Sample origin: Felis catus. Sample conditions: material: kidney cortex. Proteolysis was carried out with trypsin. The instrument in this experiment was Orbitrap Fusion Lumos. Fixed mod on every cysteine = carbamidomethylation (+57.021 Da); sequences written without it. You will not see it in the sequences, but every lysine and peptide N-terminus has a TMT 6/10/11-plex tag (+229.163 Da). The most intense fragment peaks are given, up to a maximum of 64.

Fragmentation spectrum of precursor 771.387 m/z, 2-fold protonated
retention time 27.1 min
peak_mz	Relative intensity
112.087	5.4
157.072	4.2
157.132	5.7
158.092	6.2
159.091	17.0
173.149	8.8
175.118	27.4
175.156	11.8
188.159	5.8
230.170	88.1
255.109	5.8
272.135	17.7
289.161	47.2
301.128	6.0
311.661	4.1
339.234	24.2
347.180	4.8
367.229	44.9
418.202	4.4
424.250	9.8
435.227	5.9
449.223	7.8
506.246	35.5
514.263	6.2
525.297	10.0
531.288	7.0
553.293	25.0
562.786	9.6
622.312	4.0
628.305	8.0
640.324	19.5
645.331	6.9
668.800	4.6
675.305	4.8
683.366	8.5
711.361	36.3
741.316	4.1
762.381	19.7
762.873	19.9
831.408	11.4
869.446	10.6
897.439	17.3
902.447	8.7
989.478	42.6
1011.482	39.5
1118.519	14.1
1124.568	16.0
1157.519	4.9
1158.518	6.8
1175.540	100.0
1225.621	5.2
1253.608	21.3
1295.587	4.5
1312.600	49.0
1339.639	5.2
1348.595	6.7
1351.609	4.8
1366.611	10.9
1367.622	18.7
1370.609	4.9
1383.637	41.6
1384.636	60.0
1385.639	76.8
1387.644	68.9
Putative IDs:
#1 HGESAWNLENR [99%]
Modifications: only the fixed ones
Molecular formula: C63[13C]4H101N20[15N]O21
Monoisotopic mass: 1540.7585 Da
Cleavages seen: 10 of 10
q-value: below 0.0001
Protein match: Phosphoglycerate mutase (PGAM1, A0ABI7Y6N8)
Taxon: Felis catus
Neutral mass: 1540.759 Da
Stretches of unproven order: none
Assignments: 112.087 (Imm-R-NH3); 158.092 (y(1)-NH3+); 159.091 (Imm-W); 175.118 (y(1)+); 230.170 (intact tag); 272.135 (y(2)-NH3+); 289.161 (y(2)+); 301.128 (internal WN); 339.234 (a(1)+); 347.180 (b(5)-H2O++); 367.229 (b(1)+); 418.202 (y(3)+); 424.250 (b(2)+); 449.223 (b(6)++); 506.246 (b(7)++); 514.263 (y(4)-NH3+); 525.297 (a(3)+); 531.288 (y(4)+); 553.293 (b(3)+); 562.786 (b(8)++); 622.312 (b(4)-H2O+); 628.305 (y(5)-NH3+); 640.324 (b(4)+); 645.331 (y(5)+); 683.366 (a(5)+); 711.361 (b(5)+); 762.381 (precursor-H2O++); 762.873 (precursor-NH3++); 831.408 (y(6)+); 869.446 (a(6)+); 897.439 (b(6)+); 902.447 (y(7)+); 989.478 (y(8)+); 1011.482 (b(7)+); 1118.519 (y(9)+); 1124.568 (b(8)+); 1158.518 (y(10)-NH3+); 1175.540 (y(10)+); 1225.621 (a(9)+); 1253.608 (b(9)+)